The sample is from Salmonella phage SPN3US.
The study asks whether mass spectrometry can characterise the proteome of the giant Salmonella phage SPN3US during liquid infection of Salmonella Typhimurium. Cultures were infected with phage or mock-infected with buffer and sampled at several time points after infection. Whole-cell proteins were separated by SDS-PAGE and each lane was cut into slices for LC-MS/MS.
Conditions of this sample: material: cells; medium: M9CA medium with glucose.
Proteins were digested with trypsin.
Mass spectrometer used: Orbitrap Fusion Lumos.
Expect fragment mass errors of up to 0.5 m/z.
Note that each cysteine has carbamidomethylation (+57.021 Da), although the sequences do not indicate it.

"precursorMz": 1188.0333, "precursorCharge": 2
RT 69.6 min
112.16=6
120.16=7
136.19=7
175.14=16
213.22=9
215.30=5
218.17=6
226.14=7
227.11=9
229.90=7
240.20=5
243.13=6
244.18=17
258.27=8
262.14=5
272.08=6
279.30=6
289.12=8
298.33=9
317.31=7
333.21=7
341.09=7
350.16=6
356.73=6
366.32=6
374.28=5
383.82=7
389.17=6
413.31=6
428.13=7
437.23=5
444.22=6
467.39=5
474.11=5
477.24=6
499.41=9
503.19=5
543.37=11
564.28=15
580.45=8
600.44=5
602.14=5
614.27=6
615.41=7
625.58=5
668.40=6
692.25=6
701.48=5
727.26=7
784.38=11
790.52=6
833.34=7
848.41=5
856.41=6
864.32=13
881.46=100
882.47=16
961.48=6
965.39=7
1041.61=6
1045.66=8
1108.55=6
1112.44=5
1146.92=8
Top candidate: DQLSNSQTFMGGNIPGYSSTNR picked at isotope +1
ID confidence: tentative, 45%
Runners-up: DELSNSQTFMGGNIPGYSSTNR (tentative, 40%)
Observed mass: 2374.052 Da (M+1 peak)
Explained peaks (first sequence):
- 120.16: immonium F
- 136.19: immonium Y
- 175.14: y1+
- 226.14: b2-H2O+
- 227.11: b2-NH3+
- 244.18: b2+
- 272.08: y2-NH3+
- 289.12: y2+
- 444.22: b4+
- 477.24: y4+
- 564.28: y5+
- 727.26: y6+
- 784.38: y7+
- 856.41: b8-H2O+
- 864.32: y8-NH3+
- 881.46: y8+
- 882.47: y8+ isotope
- 1108.55: y10+